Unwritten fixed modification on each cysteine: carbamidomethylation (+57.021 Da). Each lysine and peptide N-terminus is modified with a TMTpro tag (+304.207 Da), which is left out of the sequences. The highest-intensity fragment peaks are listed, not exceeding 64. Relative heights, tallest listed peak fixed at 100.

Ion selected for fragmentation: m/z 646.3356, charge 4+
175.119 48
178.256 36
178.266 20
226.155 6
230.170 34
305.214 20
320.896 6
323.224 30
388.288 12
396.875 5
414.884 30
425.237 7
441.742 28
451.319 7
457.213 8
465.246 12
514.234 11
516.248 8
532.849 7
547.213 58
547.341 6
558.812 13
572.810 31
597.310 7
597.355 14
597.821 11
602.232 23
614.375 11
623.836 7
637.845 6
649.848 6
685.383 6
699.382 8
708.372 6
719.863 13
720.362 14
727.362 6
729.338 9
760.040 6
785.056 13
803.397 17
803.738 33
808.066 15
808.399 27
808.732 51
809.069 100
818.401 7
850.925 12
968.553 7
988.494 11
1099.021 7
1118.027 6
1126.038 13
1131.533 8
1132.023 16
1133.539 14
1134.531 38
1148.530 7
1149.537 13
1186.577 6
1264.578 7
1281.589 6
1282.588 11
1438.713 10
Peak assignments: 175.119 -> y1; 441.742 -> y4++; 1438.713 -> y10; 719.863 -> y10++; 465.246 -> b1; 572.810 -> b4++; 649.848 -> b6++; 699.382 -> b7++; 850.925 -> b10++; 305.214 -> whole tag; 720.362 -> y10++ M+1
Interpretation: CSCKPGVMGDKCDR (0.90)
Mods: only the fixed ones; Calculated monoisotopic mass: 2581.3055 Da; Precursor error: +3.0 ppm; Matched intensity: 19%; Bond coverage: 6 of 13; From protein: Laminin subunit gamma-1 (Lamc1, P02468); Residues: 414-427; Taxon: Mus musculus; Neutral mass: 2581.313 Da; Order not shown by the fragments: S2-K4, P5-G6, M8-D10, K11-D13

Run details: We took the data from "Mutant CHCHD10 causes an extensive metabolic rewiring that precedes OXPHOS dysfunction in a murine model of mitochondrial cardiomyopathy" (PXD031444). Organism: Mus musculus. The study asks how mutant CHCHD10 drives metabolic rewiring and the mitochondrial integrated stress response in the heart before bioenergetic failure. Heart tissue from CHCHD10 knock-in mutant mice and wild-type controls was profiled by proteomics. Recorded for this sample: material: heart. The peptides come from proteins digested with trypsin. Fragmentation by HCD; spectra measured on Orbitrap Fusion Lumos.